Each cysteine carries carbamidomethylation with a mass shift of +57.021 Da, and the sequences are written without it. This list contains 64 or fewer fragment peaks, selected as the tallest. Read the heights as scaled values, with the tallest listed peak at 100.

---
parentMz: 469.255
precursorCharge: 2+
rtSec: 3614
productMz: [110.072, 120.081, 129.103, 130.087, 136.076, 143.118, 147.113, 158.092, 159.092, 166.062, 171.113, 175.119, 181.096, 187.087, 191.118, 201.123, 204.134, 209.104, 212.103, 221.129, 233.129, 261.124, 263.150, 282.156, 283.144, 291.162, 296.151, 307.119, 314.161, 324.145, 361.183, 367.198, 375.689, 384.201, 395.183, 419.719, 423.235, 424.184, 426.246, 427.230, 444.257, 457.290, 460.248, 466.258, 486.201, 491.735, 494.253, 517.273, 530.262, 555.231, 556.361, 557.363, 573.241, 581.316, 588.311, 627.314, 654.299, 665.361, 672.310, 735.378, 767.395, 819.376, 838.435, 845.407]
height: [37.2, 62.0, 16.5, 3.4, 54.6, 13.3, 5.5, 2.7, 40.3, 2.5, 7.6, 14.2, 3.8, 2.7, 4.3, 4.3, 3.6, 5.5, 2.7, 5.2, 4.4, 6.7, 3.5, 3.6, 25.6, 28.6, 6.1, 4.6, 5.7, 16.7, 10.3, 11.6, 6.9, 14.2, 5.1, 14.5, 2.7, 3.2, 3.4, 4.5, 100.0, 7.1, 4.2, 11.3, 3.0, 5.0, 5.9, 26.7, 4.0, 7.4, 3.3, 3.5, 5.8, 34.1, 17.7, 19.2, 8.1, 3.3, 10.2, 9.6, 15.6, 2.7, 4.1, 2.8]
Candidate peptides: {"VAWHPTAR": "99%"}
Formula: C43H64N14O10
Matched intensity: 50%
Cleavages seen: 5 of 7
Taxon: Mus musculus
Fragment ions: 110.072 imm H, 143.118 a2, 158.092 y1-NH3, 159.092 imm W, 171.113 b2, 175.119 y1, 282.156 y5-H2O^2, 291.162 y5^2, 296.151 WH-CO internal, 324.145 WH internal, 375.689 y6-NH3^2, 384.201 y6^2, 395.183 AWH internal, 419.719 y7^2, 426.246 y4-H2O, 427.230 y4-NH3, 444.257 y4, 460.248 precursor-H2O^2, 466.258 a4, 494.253 b4, 581.316 y5, 767.395 y6, 838.435 y7

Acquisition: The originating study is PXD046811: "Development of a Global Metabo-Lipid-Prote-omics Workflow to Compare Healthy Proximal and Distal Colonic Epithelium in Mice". Origin (species): Mus musculus. The protease here was trypsin. MS/MS on Q Exactive HF-X, fragmentation by HCD.